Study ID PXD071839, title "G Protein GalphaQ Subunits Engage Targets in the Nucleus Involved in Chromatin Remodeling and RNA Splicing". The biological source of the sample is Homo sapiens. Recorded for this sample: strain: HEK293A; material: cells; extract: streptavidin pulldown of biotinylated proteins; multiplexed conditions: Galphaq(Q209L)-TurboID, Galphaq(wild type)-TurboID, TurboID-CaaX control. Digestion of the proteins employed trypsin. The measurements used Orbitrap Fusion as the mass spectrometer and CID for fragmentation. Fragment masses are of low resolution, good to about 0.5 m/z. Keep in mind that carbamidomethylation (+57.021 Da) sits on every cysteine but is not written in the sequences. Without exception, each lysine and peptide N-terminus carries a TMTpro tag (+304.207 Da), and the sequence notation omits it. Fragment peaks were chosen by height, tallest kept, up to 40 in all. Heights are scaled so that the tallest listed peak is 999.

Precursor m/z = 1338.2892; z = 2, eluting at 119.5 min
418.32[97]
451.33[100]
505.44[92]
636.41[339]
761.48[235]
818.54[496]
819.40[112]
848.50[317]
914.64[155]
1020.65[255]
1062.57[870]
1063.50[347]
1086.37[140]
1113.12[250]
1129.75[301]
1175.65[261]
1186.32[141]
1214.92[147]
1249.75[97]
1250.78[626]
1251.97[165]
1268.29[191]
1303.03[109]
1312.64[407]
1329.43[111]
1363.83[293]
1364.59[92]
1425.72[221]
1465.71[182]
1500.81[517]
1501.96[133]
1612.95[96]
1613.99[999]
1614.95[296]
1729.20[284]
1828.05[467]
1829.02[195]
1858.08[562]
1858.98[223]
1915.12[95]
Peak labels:
451.33,y_1 +K
761.48,y_4 +PNV
818.54,y_5 +G
1250.78,y_6 +K
1363.83,y_7 +L
1500.81,y_8 +H
1613.99,y_9 +L
1729.20,y_10 +D
1828.05,y_11 +V
914.64,y_11++
1020.65,y_13++ +PD
1086.37,y_14++ +M
1129.75,y_15++ +S
418.32,b_1 +I
505.44,b_2 +S
636.41,b_3 +M
848.50,b_5 +PD
1062.57,b_7 +VD
1175.65,b_8 +L
1312.64,b_9 +H
1425.72,b_10 +L
1858.08,b_11 +K
1915.12,b_12 +G
1113.12,b_15++ +PNV
1329.43,precursor-H2O++
819.40,y_5 isotope
1063.50,b_7 isotope
1251.97,y_6 isotope
1501.96,y_8 isotope
1614.95,y_9 isotope
1829.02,y_11 isotope
1858.98,b_11 isotope
ID: ISMPDVDLHLKGPNVK, 99%
Molecular formula: C102[13C]21H206N24[15N]6O32S; Monoisotopic mass: 2674.5662 Da; Explained intensity: 90%; Cleavages seen: 12 of 15; Organism: Homo sapiens; Order taken from the database: P4-D5, P13-V15